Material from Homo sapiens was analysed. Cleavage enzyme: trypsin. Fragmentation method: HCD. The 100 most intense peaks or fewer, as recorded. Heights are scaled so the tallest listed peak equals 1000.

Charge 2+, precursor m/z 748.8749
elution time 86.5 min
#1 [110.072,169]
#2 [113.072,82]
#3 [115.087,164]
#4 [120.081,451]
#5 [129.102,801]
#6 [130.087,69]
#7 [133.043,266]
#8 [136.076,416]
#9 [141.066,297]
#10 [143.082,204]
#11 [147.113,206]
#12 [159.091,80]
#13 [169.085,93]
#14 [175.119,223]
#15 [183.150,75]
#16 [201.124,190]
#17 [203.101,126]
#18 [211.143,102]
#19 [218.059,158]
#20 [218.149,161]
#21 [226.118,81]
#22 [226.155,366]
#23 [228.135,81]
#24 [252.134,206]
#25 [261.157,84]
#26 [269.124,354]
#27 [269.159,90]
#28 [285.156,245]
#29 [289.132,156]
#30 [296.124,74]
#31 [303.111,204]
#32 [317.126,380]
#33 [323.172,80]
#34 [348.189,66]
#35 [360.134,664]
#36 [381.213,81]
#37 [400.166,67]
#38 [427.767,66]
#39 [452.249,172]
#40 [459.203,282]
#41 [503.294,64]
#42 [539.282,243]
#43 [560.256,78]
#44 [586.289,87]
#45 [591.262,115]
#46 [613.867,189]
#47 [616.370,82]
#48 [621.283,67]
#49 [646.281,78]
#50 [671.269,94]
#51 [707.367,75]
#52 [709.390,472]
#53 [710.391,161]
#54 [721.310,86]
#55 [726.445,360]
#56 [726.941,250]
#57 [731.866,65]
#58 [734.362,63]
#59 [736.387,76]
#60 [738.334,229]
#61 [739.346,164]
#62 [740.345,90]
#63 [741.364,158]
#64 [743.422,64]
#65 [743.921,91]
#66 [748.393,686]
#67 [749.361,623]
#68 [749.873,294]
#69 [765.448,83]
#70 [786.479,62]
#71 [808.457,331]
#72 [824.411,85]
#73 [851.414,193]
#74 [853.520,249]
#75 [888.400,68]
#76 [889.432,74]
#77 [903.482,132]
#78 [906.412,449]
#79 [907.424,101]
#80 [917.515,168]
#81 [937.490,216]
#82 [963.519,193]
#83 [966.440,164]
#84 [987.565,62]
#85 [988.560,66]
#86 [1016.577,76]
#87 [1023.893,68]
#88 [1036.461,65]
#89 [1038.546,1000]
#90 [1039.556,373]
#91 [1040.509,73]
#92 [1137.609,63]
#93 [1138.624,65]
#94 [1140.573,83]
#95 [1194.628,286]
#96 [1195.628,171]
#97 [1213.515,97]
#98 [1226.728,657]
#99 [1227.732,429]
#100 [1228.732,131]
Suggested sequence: [+43.0058]-VC[+57.0215]GVTEVGLSAYAK
Estimated confidence: 0.99
Precursor error: +0.8 ppm
Intensity explained: 39%
Protein match: Zinc finger protein 106 (ZNF106, Q9H2Y7)
Protein positions: 24-37
Protein's organism: Homo sapiens
Measured neutral mass: 1495.735 Da
Annotation: 115.087 [a1], 129.102 [y1-H2O], 130.087 [y1-NH3], 133.043 [imm C(cam)], 136.076 [imm Y], 143.082 [b1], 147.113 [y1], 201.124 [y2-NH3], 218.149 [y2], 303.111 [b2], 317.126 [int(C[+57.0215]GV)], 360.134 [b3], 381.213 [y3], 452.249 [y4], 459.203 [b4], 539.282 [y5], 560.256 [b5], 709.390 [y7], 710.391 [y7 13C], 808.457 [y8], 937.490 [y9], 1038.546 [y10], 1039.556 [y10 13C], 1137.609 [y11], 1194.628 [y12], 1195.628 [y12 13C]